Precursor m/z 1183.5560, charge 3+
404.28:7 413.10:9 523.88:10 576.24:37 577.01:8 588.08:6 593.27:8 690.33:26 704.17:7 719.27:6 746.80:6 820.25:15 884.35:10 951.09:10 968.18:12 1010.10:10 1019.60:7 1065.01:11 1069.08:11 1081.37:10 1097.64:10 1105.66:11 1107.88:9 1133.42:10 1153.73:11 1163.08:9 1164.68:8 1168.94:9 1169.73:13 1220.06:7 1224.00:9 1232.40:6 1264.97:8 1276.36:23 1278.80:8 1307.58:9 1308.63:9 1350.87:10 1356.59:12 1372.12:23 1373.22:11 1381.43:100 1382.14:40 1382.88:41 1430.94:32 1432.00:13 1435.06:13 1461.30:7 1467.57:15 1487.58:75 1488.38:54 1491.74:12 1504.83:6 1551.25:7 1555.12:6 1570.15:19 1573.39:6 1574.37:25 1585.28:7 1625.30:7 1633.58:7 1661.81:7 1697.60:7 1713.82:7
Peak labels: 404.28 y3 | 413.10 b4 | 576.24 b5 | 704.17 y5 | 1168.94 y19^2 | 1276.36 y21^2 | 1356.59 b24-H2O^2 | 1372.12 y23-H2O^2 | 1381.43 y23^2 | 1430.94 y24^2 | 1487.58 y25^2 | 1555.12 b14 | 1573.39 b27^2
Ranked matches:
* [+43.0058]-GALQYLVPILTQTLTKQDENDDDDDWNPC[+57.0215]K 0.35
Neutral mass: 3547.646 Da

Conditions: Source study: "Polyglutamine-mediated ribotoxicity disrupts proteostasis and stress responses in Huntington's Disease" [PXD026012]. The study covers Homo sapiens and Mus musculus. The sample: method: CID, ion trap MS/MS peak list (MaxQuant). Digestion of the proteins employed trypsin. Fragment tolerance: 0.5 m/z.